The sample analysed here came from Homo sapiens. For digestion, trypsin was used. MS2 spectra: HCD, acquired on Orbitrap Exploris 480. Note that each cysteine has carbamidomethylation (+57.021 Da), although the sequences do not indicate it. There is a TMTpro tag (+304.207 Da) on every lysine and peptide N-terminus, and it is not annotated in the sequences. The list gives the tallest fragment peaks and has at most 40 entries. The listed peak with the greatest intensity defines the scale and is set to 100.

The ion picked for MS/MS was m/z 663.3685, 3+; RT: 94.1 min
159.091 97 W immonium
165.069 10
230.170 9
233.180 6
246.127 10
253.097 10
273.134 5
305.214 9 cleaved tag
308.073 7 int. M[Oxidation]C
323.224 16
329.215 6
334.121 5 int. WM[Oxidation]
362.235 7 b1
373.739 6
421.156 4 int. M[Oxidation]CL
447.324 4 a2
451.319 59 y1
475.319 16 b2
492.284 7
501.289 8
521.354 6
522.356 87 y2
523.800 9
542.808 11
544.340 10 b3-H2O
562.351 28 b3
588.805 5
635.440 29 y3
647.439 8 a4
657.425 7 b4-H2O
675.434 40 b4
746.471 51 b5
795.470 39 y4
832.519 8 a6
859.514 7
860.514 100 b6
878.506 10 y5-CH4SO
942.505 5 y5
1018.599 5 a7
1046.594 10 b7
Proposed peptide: GISLANWM[Oxidation]CLAK
Est. probability: 99%
Alternative assignments: none close
Modified residues: oxidation on M8
Elemental formula: C76[13C]14H148N18[15N]4O23S2
Explained intensity: 83%
Bond coverage: 11 of 11
Organism: Homo sapiens